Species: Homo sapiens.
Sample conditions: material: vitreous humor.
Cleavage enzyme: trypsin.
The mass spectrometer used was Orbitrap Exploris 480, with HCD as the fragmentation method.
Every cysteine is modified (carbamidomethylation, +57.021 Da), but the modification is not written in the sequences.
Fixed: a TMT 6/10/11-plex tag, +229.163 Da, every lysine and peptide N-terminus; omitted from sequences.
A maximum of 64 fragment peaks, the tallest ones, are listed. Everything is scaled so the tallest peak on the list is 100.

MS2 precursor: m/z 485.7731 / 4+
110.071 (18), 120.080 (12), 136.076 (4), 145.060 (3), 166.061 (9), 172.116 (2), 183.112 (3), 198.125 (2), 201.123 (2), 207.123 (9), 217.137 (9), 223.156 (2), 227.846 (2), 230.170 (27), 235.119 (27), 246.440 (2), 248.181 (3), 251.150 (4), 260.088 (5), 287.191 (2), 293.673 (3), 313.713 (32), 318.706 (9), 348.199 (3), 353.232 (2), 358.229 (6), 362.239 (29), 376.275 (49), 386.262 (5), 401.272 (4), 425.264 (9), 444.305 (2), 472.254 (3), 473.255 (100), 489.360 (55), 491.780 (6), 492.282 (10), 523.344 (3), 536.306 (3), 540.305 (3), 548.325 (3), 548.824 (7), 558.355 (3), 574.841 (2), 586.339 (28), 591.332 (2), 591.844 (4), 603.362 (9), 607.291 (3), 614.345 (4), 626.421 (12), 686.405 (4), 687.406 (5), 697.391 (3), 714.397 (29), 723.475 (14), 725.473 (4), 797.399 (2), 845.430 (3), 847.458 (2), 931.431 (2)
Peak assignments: 376.275 [y1], 489.360 [y2], 626.421 [y3], 313.713 [y3++], 723.475 [y4], 362.239 [y4++], 491.780 [y7++], 548.325 [y8++], 287.191 [b1], 358.229 [b2], 473.255 [b3], 586.339 [b4], 714.397 [b5], 845.430 [b6], 686.405 [a5], 145.060 [internal SG], 183.112 [internal LS-H2O], 201.123 [internal LS], 207.123 [internal PH-CO], 223.156 [internal HL-CO], 235.119 [internal PH], 251.150 [internal HL], 260.088 [internal SGD], 110.071 [imm. H], 230.170 [whole tag]
Peptide matches:
* GADLQMLSGDPHLK - very high
Modifications: only the fixed ones; Chemical formula: C79[13C]8H144N20[15N]2O25S; Precursor mass error: +1.6 ppm; Matched intensity: 75%; Bond coverage: 11 of 13; Source protein: Retinol-binding protein 3 (RBP3, P10745); Location: 986-999; Observed mass: 1939.063 Da